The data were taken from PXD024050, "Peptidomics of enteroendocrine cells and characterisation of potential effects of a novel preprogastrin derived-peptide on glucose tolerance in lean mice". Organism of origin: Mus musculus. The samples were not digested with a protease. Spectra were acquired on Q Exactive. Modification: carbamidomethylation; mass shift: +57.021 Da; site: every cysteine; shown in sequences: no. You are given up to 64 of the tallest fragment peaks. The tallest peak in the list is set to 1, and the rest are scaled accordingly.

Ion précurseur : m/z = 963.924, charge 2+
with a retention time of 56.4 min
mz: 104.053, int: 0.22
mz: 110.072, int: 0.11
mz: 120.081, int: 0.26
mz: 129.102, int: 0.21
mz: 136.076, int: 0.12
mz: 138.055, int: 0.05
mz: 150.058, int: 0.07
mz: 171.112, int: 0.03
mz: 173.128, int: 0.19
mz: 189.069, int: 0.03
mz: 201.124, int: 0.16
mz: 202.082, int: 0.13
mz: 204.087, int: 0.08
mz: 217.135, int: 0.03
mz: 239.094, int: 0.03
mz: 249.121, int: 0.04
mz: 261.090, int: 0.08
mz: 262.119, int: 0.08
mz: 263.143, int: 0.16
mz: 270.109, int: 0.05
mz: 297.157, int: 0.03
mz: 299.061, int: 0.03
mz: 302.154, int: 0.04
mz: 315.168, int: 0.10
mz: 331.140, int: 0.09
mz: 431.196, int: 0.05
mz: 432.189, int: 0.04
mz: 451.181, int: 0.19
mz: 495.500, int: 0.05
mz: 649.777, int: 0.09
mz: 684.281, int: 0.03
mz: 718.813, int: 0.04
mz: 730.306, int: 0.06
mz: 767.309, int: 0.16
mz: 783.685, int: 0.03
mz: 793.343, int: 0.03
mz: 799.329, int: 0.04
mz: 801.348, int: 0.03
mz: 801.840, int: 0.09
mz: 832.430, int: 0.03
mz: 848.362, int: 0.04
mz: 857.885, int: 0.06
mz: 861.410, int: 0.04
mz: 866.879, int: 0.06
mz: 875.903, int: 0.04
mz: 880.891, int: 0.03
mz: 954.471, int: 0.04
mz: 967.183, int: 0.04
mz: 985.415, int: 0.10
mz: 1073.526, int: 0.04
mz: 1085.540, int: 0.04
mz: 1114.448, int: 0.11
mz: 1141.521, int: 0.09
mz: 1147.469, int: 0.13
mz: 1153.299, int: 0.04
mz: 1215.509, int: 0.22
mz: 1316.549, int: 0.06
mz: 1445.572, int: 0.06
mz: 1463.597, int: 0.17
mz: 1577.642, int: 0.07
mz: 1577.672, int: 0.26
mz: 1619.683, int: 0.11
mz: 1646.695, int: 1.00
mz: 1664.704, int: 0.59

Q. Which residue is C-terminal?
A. M (methionine).

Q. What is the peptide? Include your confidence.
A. LGMESCGIHETTFNSIM - confident

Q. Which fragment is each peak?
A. 1646.695 is b15-H2O, 1664.704 is b15, 120.081 is immonium F, 1577.672 is b14, 1215.509 is b11, 104.053 is immonium M, 173.128 is internal SI-CO, 263.143 is y2, 201.124 is internal SI, 202.082 is internal NS, 110.072 is immonium H, 315.168 is internal NSI, 985.415 is b9, 649.777 is b12-H2O++, 331.140 is internal CGI, 262.119 is internal FN, 261.090 is internal ME, 150.058 is y1, 1316.549 is b12, 431.196 is b4, 848.362 is b8, 302.154 is b3, 249.121 is internal TF, 189.069 is internal GM, 880.891 is b16-NH3++, 297.157 is internal NSI-H2O, 171.112 is b2

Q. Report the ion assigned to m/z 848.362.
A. The ion at m/z 848.362 is b8, corresponding to the first 8 residues (LGMESCGI), charge 1+.

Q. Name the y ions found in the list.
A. y1 and y2.

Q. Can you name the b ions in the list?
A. b2, b3, b4, b8, b9, b11, b12, b14 and b15.